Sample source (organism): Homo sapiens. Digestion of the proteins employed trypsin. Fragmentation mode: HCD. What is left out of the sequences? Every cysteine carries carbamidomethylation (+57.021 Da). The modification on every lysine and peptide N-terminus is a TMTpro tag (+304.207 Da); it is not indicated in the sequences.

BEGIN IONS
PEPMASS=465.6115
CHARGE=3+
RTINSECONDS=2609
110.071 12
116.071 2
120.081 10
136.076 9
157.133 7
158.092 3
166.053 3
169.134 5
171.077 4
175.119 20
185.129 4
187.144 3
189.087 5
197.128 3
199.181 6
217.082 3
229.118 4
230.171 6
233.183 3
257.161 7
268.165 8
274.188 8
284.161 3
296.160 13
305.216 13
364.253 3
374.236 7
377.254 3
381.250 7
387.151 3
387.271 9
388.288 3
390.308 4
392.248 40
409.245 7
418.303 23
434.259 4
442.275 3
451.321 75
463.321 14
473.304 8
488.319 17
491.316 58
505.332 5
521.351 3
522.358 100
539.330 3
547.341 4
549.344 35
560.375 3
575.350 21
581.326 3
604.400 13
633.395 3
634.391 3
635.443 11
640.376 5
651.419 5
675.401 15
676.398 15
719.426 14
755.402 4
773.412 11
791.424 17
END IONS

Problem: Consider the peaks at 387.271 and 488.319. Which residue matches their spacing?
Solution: Between the peaks lies a gap of 101.048, matching threonine (T), for which the residue mass is 101.048.

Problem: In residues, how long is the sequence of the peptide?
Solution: A total of 10 residues.

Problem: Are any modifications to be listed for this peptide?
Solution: No, none to report.

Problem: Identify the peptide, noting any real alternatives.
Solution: SVIDTSTIVR
Match probability: 0.99
Next best: none

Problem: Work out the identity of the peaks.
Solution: 175.12 (y1), 274.19 (y2), 387.27 (y3), 488.32 (y4), 575.35 (y5), 676.40 (y6), 791.42 (y7), 392.25 (b1), 491.32 (b2), 604.40 (b3), 719.43 (b4), 158.09 (y1-NH3), 257.16 (y2-NH3), 773.41 (y7-H2O), 473.30 (b2-H2O), 364.25 (a1), 463.32 (a2), 305.22 (whole tag)

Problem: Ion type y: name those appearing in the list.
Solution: y1, y2, y3, y4, y5, y6 and y7.

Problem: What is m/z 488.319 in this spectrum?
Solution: Assignment for m/z 488.319: y4, i.e. the last 4 residues (TIVR), charge 1+.